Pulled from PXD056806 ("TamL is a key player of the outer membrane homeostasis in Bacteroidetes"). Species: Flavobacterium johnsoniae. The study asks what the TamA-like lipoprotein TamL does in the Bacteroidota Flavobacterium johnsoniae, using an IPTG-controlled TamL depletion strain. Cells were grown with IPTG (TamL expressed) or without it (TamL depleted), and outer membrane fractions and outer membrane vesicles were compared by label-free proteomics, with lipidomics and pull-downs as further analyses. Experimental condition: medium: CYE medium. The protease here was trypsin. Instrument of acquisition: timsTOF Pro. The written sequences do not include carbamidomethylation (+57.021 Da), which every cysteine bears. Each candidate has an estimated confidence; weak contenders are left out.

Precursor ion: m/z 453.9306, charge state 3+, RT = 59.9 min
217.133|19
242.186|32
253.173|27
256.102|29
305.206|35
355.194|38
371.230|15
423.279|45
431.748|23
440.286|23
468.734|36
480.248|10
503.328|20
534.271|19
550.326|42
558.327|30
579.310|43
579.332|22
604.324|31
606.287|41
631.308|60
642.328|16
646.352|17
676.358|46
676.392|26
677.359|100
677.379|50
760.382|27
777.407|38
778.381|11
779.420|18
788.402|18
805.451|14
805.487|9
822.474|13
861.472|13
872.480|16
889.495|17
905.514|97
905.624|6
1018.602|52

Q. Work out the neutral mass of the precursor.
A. 1358.770 Da, which is the difference m/z − 1.00728 multiplied by 3.

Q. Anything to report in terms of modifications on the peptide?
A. No, none to report.

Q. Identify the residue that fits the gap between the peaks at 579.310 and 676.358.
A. The peaks are 97.048 apart, matching proline (P) with residue mass 97.053.

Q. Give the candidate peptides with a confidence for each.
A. MIPIKTPVGEFK [99%]

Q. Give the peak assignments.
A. y8 (905.514), y9 (1018.602), y6 (676.358), y5 (579.310), y7 (777.407), y10++ (558.327), y7-NH3 (760.382), int. PIKT (440.286), a2 (217.133), y4 (480.248)

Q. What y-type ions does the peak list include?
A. y4, y5, y6, y7, y8, y9 and y10.

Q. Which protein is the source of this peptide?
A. Proline iminopeptidase (fpaP, A5FIF5), residues 1 to 12.

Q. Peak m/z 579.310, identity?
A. Assignment for m/z 579.310: y5, i.e. the last 5 residues (VGEFK), charge 1+.

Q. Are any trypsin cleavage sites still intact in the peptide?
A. Uncut after K5; total 1.